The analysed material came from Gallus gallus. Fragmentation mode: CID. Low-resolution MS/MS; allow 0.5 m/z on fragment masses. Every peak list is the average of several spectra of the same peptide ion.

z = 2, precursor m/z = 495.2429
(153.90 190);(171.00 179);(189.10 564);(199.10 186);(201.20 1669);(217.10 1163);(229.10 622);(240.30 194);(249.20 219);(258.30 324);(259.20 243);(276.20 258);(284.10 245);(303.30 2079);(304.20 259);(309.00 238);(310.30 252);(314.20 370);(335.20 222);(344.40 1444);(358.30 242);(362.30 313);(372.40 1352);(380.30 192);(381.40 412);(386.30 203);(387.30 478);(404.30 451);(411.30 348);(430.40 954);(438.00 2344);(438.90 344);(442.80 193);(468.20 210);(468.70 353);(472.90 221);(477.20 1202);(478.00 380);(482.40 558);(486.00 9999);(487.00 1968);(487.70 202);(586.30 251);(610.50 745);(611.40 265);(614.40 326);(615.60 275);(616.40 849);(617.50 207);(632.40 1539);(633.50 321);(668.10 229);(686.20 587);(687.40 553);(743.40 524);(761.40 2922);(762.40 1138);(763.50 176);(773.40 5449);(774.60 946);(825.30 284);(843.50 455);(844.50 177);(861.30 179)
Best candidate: EVEEEAGVK
Match probability: 99%
Calculated mass: 988.4713 Da
Intensity explained: 47%
Bonds covered: 4 of 8
Peak annotations: 201.20 is a2, 229.10 is b2, 303.30 is y3, 358.30 is b3, 372.40 is y7-H2O 2+, 486.00 is p-H2O 2+, 614.40 is y6-H2O, 616.40 is b5, 617.50 is b5 isotope, 632.40 is y6, 633.50 is y6 isotope, 687.40 is b6, 743.40 is y7-H2O, 761.40 is y7, 762.40 is y7 isotope